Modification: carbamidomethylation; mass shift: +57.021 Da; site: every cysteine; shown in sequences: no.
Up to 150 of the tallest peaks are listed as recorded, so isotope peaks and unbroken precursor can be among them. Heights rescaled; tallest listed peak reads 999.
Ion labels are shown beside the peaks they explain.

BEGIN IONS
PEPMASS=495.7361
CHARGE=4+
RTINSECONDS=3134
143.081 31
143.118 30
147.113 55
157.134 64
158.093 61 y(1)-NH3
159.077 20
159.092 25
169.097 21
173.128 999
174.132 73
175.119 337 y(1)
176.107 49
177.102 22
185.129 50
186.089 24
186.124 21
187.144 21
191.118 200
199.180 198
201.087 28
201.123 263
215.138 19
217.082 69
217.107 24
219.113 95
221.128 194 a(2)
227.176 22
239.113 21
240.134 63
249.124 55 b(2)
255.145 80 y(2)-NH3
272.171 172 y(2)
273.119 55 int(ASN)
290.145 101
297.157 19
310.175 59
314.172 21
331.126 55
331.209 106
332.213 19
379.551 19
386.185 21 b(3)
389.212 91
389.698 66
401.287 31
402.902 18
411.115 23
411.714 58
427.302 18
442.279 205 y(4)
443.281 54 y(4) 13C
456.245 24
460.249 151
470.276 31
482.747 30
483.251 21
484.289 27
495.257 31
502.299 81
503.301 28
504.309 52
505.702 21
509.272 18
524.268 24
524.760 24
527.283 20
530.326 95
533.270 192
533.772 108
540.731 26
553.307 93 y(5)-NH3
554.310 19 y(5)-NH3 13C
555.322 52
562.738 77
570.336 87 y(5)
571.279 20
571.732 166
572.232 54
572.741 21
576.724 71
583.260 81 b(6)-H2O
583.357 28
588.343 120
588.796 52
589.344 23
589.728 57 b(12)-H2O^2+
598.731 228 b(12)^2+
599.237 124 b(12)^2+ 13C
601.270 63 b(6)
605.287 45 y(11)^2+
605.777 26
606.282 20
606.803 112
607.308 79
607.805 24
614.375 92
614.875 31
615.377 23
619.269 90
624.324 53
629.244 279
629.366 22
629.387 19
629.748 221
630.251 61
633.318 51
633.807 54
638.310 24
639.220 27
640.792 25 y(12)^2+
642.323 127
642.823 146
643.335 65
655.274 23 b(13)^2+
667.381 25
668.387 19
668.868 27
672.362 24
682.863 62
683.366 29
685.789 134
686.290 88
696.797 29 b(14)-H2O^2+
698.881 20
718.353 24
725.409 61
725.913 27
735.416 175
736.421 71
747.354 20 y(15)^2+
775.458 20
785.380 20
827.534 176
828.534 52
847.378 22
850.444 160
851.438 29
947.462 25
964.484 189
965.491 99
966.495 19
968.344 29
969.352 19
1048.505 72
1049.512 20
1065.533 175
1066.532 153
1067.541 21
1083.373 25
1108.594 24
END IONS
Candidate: TFHTGGVASNADITQGLPR with a calcium ion in place of two protons (+37.947 Da) (unlocalised)
Posterior probability: 90%
From protein: DNA-directed RNA polymerase subunit beta' (rpoC, Q8DS47)
Protein positions: 939-957
Observed mass: 1978.915 Da

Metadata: The material is from Streptococcus mutans serotype C. Experimental condition: material: cytoplasmic membrane; medium: Terleckyj defined medium; genotype: srtA deletion. Digestion: trypsin. Mass spectrometer: Q Exactive HF.